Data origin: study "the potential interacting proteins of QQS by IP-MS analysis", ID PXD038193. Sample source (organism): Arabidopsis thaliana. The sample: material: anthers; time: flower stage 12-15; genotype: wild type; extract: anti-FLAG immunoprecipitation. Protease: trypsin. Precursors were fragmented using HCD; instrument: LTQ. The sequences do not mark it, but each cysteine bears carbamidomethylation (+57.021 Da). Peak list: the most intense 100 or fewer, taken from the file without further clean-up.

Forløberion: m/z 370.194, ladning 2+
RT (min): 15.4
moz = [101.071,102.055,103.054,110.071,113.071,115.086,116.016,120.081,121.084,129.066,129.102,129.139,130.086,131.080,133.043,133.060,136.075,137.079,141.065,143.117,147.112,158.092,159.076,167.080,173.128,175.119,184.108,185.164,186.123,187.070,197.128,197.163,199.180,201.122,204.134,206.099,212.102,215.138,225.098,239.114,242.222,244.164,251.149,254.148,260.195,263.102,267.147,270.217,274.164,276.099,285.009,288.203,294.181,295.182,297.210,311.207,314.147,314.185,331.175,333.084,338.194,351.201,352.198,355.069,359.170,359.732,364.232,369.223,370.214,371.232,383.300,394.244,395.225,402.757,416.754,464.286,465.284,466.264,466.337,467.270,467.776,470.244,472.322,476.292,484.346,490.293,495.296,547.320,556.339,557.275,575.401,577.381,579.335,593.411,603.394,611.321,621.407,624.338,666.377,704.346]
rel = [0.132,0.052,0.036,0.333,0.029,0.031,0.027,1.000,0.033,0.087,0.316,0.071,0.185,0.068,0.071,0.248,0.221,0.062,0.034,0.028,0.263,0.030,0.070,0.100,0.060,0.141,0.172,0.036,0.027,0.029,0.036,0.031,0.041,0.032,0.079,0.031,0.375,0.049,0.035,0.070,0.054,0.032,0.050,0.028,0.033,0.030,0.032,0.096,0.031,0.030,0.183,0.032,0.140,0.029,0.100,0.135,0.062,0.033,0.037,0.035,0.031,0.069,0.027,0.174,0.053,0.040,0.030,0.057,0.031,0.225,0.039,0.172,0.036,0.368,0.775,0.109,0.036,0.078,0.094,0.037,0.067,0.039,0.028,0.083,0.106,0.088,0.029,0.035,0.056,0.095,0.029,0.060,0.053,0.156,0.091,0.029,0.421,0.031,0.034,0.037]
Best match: GAM[Oxidation]LFGK (98%)
Elemental formula: C33H54N8O9S; Backbone bonds with an ion: 5 of 6; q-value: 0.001; Residues whose order the peaks leave open: G1-A2
Labelled peaks: {"101.071": "a2", "120.081": "imm. F", "121.084": "imm. F iso1", "129.066": "b2", "129.102": "y1-H2O", "130.086": "y1-NH3", "147.112": "y1", "186.123": "y2-H2O", "204.134": "y2", "212.102": "b3-CH4SO", "276.099": "b3", "338.194": "p-CH4SO^2", "351.201": "y3", "464.286": "y4", "547.320": "y5-CH4SO", "611.321": "y5"}